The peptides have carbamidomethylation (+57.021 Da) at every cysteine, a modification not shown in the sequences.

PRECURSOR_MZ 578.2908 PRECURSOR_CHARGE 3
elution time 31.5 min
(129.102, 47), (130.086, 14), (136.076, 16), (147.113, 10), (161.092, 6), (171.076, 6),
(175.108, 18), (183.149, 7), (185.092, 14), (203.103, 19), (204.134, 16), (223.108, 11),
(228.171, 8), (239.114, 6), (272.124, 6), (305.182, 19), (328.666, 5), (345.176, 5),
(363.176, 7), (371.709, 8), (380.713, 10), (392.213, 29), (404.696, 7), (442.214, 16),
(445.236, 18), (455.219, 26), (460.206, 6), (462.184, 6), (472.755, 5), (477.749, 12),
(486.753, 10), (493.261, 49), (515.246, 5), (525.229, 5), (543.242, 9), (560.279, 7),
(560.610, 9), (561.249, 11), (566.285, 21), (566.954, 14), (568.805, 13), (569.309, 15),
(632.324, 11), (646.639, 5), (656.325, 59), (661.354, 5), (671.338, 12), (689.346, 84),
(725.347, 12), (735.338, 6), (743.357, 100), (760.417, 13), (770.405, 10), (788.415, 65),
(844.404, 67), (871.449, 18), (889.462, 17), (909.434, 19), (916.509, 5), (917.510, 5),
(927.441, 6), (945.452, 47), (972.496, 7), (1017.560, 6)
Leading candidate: KVTTSDGVTTSYTSTGK (confidence 0.99)
Modifications: none
Share of listed intensity explained: 74%
Observed mass: 1731.851 Da
Order not fixed by the main ion series: K1-V2, T3-D6
Matched peaks: 129.102 is y1-H2O, 130.086 is y1-NH3, 136.076 is imm(Y), 147.113 is y1, 175.108 is int TT-CO, 185.092 is int TT-H2O, 203.103 is int TT, 204.134 is y2, 228.171 is b2, 272.124 is int DGV, 305.182 is y3, 328.666 is y6++, 345.176 is b7++, 363.176 is y7-H2O++, 392.213 is y4, 445.236 is b9++, 486.753 is b10-H2O++, 493.261 is y5, 632.324 is b6, 656.325 is y6, 661.354 is a7, 689.346 is b7, 725.347 is y7-H2O, 743.357 is y7, 760.417 is a8, 770.405 is b8-H2O, 788.415 is b8, 844.404 is y8, 871.449 is b9-H2O, 889.462 is b9, 927.441 is y9-H2O, 945.452 is y9, 972.496 is b10-H2O

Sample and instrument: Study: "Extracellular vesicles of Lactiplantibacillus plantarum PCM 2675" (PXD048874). Proteins carried in extracellular vesicles of the probiotic Lactiplantibacillus plantarum PCM 2675 were identified by shotgun proteomics. Vesicles were isolated from cells grown on MRS agar, and two biological replicates were analysed; there is no comparison group in this dataset. EVs from cells on MRS agar by differential centrifugation; 20 µg protein in SDS Tris buffer, sonicated, TCA precipitated, Trypsin/Lys-C digested; nanoLC (UltiMate 3000) with Q Exactive HF, data-dependent MS/MS. Conditions of this sample: organism: Lactiplantibacillus plantarum; strain: PCM 2675; material: extracellular vesicles; medium: MRS agar. Proteins were digested with trypsin. For these measurements the instrument was Q Exactive HF.